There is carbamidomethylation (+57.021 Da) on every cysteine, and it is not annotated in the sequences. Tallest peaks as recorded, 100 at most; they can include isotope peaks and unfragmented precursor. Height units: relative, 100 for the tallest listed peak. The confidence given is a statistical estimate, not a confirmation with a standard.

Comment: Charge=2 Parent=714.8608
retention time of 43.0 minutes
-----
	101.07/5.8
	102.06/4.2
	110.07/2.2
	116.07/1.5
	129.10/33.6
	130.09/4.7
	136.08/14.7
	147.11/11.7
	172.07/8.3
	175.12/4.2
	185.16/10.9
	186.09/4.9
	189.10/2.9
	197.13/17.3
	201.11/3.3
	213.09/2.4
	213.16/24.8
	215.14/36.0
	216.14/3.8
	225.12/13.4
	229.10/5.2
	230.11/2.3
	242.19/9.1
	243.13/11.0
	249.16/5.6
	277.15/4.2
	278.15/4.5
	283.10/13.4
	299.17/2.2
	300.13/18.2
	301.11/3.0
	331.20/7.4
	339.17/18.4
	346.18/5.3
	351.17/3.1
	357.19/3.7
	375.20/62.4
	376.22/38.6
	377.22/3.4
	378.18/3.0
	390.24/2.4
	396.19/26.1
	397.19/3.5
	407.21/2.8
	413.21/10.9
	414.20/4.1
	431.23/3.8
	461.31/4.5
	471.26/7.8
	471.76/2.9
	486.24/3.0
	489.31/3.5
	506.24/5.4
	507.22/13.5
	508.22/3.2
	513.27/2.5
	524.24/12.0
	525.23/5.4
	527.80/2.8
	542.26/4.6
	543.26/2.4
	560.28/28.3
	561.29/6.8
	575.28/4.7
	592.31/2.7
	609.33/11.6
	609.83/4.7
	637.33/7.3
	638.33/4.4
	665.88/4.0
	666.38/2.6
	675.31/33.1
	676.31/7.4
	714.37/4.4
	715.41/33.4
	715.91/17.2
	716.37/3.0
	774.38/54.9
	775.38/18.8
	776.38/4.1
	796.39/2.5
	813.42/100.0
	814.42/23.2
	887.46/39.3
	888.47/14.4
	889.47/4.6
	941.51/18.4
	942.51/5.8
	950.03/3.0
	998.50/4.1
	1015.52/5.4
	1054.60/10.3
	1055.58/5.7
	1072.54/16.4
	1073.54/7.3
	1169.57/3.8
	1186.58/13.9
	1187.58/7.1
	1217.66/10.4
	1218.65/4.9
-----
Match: ELNGQIVDGQPMK
Assignment confidence: almost certain, 99%
Also possible: none found
Mods: none
Molecular formula: C60H101N17O21S
Precursor error: -0.6 ppm
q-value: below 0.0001
Order taken from the database: E1-L2, G9-Q10
Fragment ions:
101.07,imm. Q
102.06,a1
129.10,y1-H2O
130.09,y1-NH3
147.11,y1
172.07,internal NG
185.16,internal IV-CO
186.09,internal GQ
201.11,internal PM-CO
213.16,internal IV
215.14,a2
216.14,a2+i
225.12,b2-H2O
229.10,internal PM
243.13,b2
278.15,y2
299.17,internal GQI
300.13,internal NGQ
301.11,internal DGQ
339.17,b3-H2O
357.19,y3-H2O
375.20,y3
396.19,b4-H2O
397.19,b4-H2O+i
413.21,internal LNGQ
414.20,b4
486.24,y4-NH3
524.24,b5-H2O
542.26,b5
560.28,y5
561.29,y5+i
637.33,b6-H2O
638.33,b6-H2O+i
675.31,y6
676.31,y6+i
774.38,y7
775.38,y7+i
776.38,y7+2i
887.46,y8
888.47,y8+i
889.47,y8+2i
998.50,y9-NH3
1015.52,y9
1072.54,y10
1073.54,y10+i
1169.57,y11-NH3
1186.58,y11
1187.58,y11+i

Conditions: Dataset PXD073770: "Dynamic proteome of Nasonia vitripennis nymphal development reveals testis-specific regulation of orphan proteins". Biological source: Nasonia vitripennis. The digestion used trypsin. The mass spectrometer used for acquisition was Q Exactive HF.